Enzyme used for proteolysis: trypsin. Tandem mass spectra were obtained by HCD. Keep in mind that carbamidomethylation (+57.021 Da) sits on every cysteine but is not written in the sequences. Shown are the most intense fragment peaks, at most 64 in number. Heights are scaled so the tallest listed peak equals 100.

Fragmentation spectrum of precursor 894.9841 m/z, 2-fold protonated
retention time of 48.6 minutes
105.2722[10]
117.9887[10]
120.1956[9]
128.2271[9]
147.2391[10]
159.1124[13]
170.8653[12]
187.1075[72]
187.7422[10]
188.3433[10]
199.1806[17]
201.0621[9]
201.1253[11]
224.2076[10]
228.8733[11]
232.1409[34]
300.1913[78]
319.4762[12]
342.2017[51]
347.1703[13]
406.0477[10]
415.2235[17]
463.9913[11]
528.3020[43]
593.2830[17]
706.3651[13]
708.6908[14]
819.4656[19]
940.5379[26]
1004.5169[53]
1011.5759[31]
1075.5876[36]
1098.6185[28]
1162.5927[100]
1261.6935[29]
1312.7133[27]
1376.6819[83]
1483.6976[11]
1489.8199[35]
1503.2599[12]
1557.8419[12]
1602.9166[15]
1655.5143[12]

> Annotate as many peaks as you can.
{"y(2) +GR": 232.1409, "y(3) +D": 347.1703, "y(5) +M[Oxidation]V": 593.2830, "y(6) +L": 706.3651, "y(9) +GQL": 1004.5169, "y(11) +SA": 1162.5927, "y(13) +DV": 1376.6819, "b(2) +SV": 187.1075, "b(3) +L": 300.1913, "b(5) +LD": 528.3020, "b(15)": 1557.8419, "a(2)": 159.1124, "LLD internal": 342.2017}

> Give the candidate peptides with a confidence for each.
SVLLDVSAGQLLM[Oxidation]VDGR, 99%